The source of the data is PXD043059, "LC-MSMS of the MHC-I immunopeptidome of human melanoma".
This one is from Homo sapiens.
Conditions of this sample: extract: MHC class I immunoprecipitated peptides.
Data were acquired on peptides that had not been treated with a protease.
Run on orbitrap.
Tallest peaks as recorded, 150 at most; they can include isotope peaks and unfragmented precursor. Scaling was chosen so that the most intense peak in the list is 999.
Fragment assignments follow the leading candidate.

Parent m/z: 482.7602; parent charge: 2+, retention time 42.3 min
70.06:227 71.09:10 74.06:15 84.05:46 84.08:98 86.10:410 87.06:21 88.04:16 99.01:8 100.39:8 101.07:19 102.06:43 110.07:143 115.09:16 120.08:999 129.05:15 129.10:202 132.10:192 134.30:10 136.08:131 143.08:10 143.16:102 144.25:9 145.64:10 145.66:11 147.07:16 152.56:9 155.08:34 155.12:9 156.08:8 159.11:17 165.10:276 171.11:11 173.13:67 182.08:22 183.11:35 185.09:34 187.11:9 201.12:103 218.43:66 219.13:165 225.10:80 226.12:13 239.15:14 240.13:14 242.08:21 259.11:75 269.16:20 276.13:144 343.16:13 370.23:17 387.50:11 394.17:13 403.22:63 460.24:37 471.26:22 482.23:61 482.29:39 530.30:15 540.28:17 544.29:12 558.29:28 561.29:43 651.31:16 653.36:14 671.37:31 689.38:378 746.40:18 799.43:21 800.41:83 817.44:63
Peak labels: 132.10 (y(1) +L) | 219.13 (y(2) +S) | 403.22 (y(4) +PS) | 460.24 (y(5) +G) | 561.29 (y(6) +T) | 689.38 (y(7) +K) | 817.44 (y(8) +Q) | 276.13 (b(2) +FQ) | 201.12 (y(2)-H2O) | 671.37 (y(7)-H2O) | 799.43 (y(8)-H2O) | 800.41 (y(8)-NH3) | 259.11 (b(2)-NH3) | 544.29 (b(5)-H2O) | 155.08 (int. GP) | 185.09 (int. PS) | 343.16 (int. TGPS) | 70.06 (imm(P)) | 74.06 (imm(T)) | 84.05 (imm(Q-NH3)) | 84.08 (imm(K-NH3)) | 86.10 (imm(L/I)) | 101.07 (imm(Q)) | 120.08 (imm(F))
Peptide call: FQKTGPSSL
Match probability: 0.99
Theoretical neutral mass: 963.5025 Da
Precursor mass error: +3.4 ppm
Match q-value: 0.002
Protein match: GAS2-like protein 3 (GAS2L3, Q86XJ1)
Residues: 597-605
Neutral mass: 963.506 Da
Residues the ladder does not order: P6-S7